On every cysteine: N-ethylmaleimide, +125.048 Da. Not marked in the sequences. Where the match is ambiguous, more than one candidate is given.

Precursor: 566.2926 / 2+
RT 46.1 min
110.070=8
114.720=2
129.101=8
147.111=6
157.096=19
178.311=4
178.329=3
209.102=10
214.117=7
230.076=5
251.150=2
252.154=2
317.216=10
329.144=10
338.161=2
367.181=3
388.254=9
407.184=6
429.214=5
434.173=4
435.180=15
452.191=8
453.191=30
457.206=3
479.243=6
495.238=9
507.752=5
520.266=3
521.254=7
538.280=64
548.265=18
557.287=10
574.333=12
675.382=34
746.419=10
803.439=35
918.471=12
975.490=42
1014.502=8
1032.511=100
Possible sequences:
- VGGDGATWAGLK, confident
Mass error: -1.2 ppm; Explained intensity: 63%; Cleavages seen: 10 of 11; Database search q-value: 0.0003; Observed mass: 1130.571 Da; Residues whose order the peaks leave open: G10-L11
Ion assignments: 129.101 a2 | 147.111 y1 | 157.096 b2 | 214.117 b3 | 230.076 int GGD | 317.216 y3 | 329.144 b4 | 388.254 y4 | 457.206 b6 | 479.243 y10-H2O++ | 507.752 y11-H2O++ | 557.287 parent-H2O++ | 574.333 y5 | 675.382 y6 | 746.419 y7 | 803.439 y8 | 918.471 y9 | 975.490 y10 | 1014.502 y11-H2O | 1032.511 y11

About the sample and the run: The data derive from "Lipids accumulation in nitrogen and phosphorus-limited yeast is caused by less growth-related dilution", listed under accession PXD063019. Organisms in this study: Yarrowia lipolytica and Rhodotorula toruloides. Conditions of this sample: strain: IFO0880; material: cells; method: label-free data-dependent acquisition, Orbitrap Fusion Lumos. The peptides result from digestion with trypsin. The peptide ions were fragmented by HCD.